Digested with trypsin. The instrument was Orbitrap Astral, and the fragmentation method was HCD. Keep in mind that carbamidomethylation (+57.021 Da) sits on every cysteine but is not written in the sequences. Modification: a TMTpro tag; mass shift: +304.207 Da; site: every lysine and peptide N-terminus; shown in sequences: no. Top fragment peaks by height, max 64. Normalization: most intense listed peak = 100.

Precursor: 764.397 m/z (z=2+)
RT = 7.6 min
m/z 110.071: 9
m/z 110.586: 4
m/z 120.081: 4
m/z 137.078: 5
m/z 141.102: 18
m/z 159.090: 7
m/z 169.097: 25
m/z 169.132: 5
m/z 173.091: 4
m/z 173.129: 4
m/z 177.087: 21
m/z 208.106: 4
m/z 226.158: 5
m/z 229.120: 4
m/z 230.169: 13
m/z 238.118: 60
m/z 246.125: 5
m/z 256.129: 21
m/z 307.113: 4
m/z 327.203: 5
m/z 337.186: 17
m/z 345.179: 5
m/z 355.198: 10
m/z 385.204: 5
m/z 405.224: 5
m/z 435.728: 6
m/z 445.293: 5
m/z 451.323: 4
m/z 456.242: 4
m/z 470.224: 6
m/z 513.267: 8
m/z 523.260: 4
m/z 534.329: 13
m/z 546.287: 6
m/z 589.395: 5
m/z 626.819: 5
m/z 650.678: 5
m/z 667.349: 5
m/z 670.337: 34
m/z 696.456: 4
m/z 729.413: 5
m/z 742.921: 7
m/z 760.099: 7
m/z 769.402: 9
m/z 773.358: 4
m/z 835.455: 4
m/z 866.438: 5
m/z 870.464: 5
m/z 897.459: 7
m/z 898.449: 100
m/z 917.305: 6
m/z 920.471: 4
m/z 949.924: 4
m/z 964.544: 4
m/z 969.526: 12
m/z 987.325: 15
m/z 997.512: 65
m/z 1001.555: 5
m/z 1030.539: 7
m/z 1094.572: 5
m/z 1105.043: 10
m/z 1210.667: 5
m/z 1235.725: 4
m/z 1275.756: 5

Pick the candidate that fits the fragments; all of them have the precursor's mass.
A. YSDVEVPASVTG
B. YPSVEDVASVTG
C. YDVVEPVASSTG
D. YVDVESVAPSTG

Option A.

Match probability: 99%
Fragment ions:
b5: 898.449
b6: 997.512
internal PAS-H2O: 238.118
b3: 670.337
y2: 177.087
internal PAS: 256.129
a6: 969.526
internal VPAS: 355.198
b4: 769.402
y6-H2O: 513.267
y4-H2O: 345.179
b7: 1094.572
internal PASVT: 456.242